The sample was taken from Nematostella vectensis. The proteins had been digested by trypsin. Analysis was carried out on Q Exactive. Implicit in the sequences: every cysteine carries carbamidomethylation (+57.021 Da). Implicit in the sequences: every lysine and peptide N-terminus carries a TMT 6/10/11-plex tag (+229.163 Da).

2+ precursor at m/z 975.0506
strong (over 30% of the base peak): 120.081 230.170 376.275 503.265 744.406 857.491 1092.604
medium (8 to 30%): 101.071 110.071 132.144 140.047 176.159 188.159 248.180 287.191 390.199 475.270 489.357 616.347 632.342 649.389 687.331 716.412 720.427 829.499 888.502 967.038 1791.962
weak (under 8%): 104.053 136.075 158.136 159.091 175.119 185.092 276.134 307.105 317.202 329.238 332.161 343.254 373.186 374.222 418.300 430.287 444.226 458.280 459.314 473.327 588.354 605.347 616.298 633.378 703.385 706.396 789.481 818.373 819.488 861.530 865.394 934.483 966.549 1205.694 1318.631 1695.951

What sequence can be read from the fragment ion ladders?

Converting the precursor at m/z 975.0506 (2+) to neutral mass gives 1948.087 Da.

y ladder, read from the C-terminal end, beginning with water plus a proton (19.018):
y1 376.275: +357.257 = K(+229.16)
y2 489.357: +113.082 = L/I
y3 649.389: +160.032 = C(+57.02)
y4 720.427: +71.038 = A
y 1092.604: +372.177 = a mass that would fit W + W
y 1205.694: +113.090 = L/I
From: last y ion; to: whole peptide (MH+); difference: 743.40 = residues not identified by this step

b ladder as read from the N-terminus, with a proton (1.007) as the base:
b1 287.191: +286.184 = G with the terminal +229.16
b2 374.222: +87.031 = S
b3 503.265: +129.043 = E
b4 616.347: +113.082 = L/I
b5 744.406: +128.059 = Q
b6 857.491: +113.085 = L/I

Sequence with mass gaps: GSELQL[gap 372.177]ACLK. I and L are not distinguished.

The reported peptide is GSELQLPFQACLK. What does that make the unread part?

PFQ accounts for the 372.177 gap (calc. 372.180).
Whole peptide: calculated 1948.086 Da, measured 1948.087.

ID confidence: 99%
Peak annotations:
- 101.07: immonium Q
- 120.08: immonium F
- 230.17: intact tag
- 276.13: internal FQ
- 287.19: b(1)
- 373.19: internal PFQ
- 374.22: b(2)
- 376.28: y(1)
- 444.23: internal PFQA
- 475.27: a(3)
- 489.36: y(2)
- 503.27: b(3)
- 588.35: a(4)
- 616.35: b(4)
- 649.39: y(3)
- 716.41: a(5)
- 720.43: y(4)
- 744.41: b(5)
- 829.50: a(6)
- 857.49: b(6)
- 1092.60: y(7)
- 1205.69: y(8)